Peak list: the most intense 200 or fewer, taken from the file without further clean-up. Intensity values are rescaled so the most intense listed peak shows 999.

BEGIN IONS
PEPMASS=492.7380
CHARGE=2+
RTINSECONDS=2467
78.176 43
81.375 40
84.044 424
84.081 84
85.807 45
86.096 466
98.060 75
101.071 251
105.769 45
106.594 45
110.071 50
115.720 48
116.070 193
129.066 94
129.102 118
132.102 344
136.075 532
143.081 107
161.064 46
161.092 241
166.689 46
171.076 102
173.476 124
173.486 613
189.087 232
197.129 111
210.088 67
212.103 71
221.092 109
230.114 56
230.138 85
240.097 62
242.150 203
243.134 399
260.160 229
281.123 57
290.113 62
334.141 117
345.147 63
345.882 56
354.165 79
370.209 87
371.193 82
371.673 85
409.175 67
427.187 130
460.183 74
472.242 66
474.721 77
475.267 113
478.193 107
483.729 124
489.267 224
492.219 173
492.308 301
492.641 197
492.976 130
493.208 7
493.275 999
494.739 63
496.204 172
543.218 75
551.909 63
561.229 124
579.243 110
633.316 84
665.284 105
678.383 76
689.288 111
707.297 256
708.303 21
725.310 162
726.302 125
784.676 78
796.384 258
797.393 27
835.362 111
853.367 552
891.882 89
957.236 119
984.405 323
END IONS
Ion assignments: 853.367 -> b8 | 136.075 -> Y immonium | 86.096 -> L/I immonium | 84.044 -> Q-17 immonium | 243.134 -> y2-17 | 132.102 -> y1 | 796.384 -> y7 | 707.297 -> b7-18 | 101.071 -> Q immonium | 161.092 -> a2 | 189.087 -> b2 | 260.160 -> y2 | 489.267 -> y4 | 242.150 -> y2-18 | 496.204 -> b5 | 725.310 -> b7 | 483.729 -> p-18^2 | 334.141 -> b3-18 | 835.362 -> b8-18 | 579.243 -> b6-18 | 221.092 -> internal YG | 478.193 -> b5-18 | 171.076 -> b2-18 | 370.209 -> y3-18 | 633.316 -> y6 | 371.193 -> y3-17 | 212.103 -> internal TQ-18 | 409.175 -> b4 | 472.242 -> y4-17 | 230.114 -> internal TQ | 797.393 -> y7 M+1 | 708.303 -> b7-18 M+1
Likeliest peptide: STYGSTQQL (0.99)
Calculated mass: 983.4560 Da | Matched intensity: 51% | Cleavages seen: 6 of 8 | Protein: Chondroitin sulfate synthase 1 (CHSY1, Q86X52) | Species: Homo sapiens

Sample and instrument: Sample origin: Homo sapiens. Conditions of this sample: run type: fraction series; strain: SK-N-MC expressing HLA-A*02:01; material: cells; health: Ewing sarcoma; treatment: untreated; extract: HLA class I peptides (bb7.2 immunoprecipitation); fraction: 1. Protease treatment was omitted before the peptides were measured. Spectra from Orbitrap Fusion.